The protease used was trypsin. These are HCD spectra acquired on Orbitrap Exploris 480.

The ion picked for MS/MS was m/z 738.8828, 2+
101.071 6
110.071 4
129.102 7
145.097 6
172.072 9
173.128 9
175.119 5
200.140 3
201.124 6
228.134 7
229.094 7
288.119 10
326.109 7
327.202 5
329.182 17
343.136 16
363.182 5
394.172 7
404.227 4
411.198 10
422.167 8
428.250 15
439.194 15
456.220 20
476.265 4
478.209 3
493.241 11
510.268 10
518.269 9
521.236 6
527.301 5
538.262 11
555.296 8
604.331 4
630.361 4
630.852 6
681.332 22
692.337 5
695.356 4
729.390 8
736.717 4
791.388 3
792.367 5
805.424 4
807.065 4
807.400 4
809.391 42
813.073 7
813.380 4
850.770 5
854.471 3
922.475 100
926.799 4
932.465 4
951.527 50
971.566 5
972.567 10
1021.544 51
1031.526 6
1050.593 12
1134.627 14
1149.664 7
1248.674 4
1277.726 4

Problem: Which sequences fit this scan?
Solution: NGGNLVIQYNTAGR [99%]

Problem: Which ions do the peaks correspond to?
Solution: 101.071 -> Q immonium, 172.072 -> b2, 175.119 -> y1, 200.140 -> NL-CO internal, 228.134 -> NL internal, 229.094 -> b3, 326.109 -> b4-NH3, 327.202 -> NLV internal, 343.136 -> b4, 404.227 -> y4, 439.194 -> b5-NH3, 456.220 -> b5, 518.269 -> y5, 538.262 -> b6-NH3, 681.332 -> y6, 792.367 -> y7-NH3, 809.391 -> y7, 922.475 -> y8, 1021.544 -> y9, 1134.627 -> y10, 1248.674 -> y11
Likely interfering peptide: TVQVVPHITNEIK [z=2] - 201.124 -> b2, 329.182 -> b3, 428.250 -> b4, 604.331 -> y5, 854.471 -> y7, 951.527 -> y8, 1050.593 -> y9, 1149.664 -> y10, 1277.726 -> y11